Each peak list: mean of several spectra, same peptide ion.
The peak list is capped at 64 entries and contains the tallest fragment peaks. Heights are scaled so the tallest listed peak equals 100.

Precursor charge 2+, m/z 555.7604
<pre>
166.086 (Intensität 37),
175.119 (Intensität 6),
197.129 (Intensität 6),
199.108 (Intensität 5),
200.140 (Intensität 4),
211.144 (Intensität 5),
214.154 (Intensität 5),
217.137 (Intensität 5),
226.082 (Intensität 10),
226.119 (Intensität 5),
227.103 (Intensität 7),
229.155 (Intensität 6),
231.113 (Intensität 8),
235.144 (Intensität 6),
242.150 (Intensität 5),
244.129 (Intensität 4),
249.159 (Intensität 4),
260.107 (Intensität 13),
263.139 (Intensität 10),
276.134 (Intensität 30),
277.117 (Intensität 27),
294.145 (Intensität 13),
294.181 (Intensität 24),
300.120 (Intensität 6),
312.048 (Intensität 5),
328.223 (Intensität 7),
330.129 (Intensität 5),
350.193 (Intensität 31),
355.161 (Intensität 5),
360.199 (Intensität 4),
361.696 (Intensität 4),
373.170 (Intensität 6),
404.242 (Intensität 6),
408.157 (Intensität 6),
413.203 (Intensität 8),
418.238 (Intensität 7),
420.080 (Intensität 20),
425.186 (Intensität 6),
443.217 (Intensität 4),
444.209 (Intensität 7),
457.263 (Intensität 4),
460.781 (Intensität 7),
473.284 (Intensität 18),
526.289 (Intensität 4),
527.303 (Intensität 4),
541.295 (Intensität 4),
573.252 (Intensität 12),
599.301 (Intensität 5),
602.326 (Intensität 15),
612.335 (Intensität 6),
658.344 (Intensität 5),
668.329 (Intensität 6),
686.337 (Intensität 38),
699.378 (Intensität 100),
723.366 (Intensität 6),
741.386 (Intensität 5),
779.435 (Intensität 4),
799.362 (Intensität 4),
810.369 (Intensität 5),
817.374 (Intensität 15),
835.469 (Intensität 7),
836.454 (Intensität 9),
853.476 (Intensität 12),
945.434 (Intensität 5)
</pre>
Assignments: 166.086 is y(1) | 226.119 is b(2)-H2O | 227.103 is b(2)-NH3 | 244.129 is b(2) | 276.134 is y(2)-H2O | 277.117 is y(2)-NH3 | 294.145 is y(2) | 330.129 is int. EAE | 355.161 is b(3)-H2O | 373.170 is b(3) | 408.157 is y(3)-NH3 | 425.186 is y(3) | 443.217 is int. EAEL | 444.209 is b(4) | 573.252 is b(5) | 658.344 is a(6) | 668.329 is b(6)-H2O | 686.337 is b(6) | 799.362 is b(7)-H2O | 817.374 is b(7) | 945.434 is b(8)
Hits:
* DKEAELMQF: 0.99
PTMs: none
Theoretical neutral mass: 1109.5063 Da
Backbone bonds with an ion: 7 of 8
Source protein: Ribosome-recycling factor (frr, P0A805)
Location: 177-185
Order not shown by the fragments: D1-K2

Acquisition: The sample under study is from Escherichia coli. Peptide fragmentation: HCD.